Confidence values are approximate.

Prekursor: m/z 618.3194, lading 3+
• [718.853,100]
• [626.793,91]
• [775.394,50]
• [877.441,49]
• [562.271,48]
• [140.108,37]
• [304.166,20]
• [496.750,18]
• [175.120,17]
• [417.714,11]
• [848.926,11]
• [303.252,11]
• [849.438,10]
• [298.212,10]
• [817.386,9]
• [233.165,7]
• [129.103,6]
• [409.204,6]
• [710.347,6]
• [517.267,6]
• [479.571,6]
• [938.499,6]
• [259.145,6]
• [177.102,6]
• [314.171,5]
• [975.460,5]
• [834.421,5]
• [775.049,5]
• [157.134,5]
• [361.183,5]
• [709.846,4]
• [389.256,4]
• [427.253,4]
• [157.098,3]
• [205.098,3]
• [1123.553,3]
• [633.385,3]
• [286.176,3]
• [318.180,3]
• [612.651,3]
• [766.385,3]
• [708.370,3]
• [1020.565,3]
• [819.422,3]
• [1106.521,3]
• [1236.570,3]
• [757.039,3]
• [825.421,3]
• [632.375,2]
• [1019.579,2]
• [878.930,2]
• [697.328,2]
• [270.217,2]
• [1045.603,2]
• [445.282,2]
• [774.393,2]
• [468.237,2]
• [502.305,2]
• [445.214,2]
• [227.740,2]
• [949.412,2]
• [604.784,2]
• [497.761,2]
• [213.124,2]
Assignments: 175.120 = y1+, 361.183 = y3+, 259.145 = y4++, 834.421 = y7+, 417.714 = y7++, 468.237 = y8++, 496.750 = y9++, 1123.553 = y10+, 562.271 = y10++, 626.793 = y11++, 718.853 = y12++, 517.267 = y13+++, 848.926 = y14++, 877.441 = y15++, 157.098 = b2+, 304.166 = b3+, 775.394 = b14++, 817.386 = y7-NH3+, 409.204 = y7-NH3++, 975.460 = y9-NH3+, 1106.521 = y10-NH3+, 709.846 = y12-H2O++, 710.347 = y12-NH3++, 766.385 = b14-H2O++, 129.103 = a2+, 612.651 = precursor-NH3+++, 177.102 = int(GF-CO), 205.098 = int(GF), 270.217 = int(LK(+56.03)-CO), 286.176 = int(K(+56.03)E-CO), 298.212 = int(LK(+56.03)), 314.171 = int(K(+56.03)E), 318.180 = int(GFL), 427.253 = int(LK(+56.03)E), 445.214 = int(K(+56.03)EM), 445.282 = int(FLK(+56.03)), 502.305 = int(GFLK(+56.03))
Candidate sequences:
1) VGFLK(+56.03)EMGTPGYRGER, 90%
Calculated mass: 1851.9302 Da; Error: +3.4 ppm; Bond coverage: 13 of 15; Protein match: Ribosomal protein uL30-like (RPL7L1, Q6DKI1); Species: Homo sapiens; Precursor neutral mass: 1851.936 Da

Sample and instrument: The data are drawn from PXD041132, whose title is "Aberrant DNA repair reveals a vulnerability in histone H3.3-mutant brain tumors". Sample species: Homo sapiens. Experimental condition: strain: U2OS; material: cells (histone gel bands from total extract). Digest: trypsin. The mass spectrometer used was Q Exactive HF, with HCD as the fragmentation method.